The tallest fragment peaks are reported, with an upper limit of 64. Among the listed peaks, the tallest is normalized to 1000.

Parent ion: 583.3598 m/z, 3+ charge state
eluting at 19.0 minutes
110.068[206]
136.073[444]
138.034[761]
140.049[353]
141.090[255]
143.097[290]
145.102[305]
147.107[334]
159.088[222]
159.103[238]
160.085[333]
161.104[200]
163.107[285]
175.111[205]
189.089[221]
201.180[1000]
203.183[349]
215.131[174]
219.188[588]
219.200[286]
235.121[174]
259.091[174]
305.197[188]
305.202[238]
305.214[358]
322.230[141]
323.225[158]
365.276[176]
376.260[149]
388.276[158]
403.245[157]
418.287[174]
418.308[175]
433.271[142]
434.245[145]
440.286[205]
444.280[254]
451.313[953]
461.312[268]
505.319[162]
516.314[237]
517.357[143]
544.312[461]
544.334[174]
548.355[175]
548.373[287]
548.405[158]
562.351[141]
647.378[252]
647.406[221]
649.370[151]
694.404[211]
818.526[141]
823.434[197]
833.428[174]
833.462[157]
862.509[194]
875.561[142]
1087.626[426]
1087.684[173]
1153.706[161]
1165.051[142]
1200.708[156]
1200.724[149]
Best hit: [+304.2054]-RPLFGPDLPK[+304.2054]
Confidence in the match: strong, 95%
Also possible: none close
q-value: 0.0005
Stretches of unproven order: P2-F4, G5-D7
Assignments:
ion	m/z
y(1)+	451.313
b(7)++	544.312
b(7)+	1087.626
whole tag	305.214
y(2)+	548.373
b(1)+	461.312
b(8)+	1200.708
b(9)++	649.370
b(4)+	818.526

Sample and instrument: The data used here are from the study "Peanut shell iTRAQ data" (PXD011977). The sample is from Arachis hypogaea. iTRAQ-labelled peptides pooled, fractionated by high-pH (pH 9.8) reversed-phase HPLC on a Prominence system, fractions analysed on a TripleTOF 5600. Recorded for this sample: run type: fraction series; material: shell; extract: high-pH reversed-phase peptide fraction; itraq channels: mixed treatment conditions. Protease used: trypsin. These spectra were measured on TripleTOF 5600.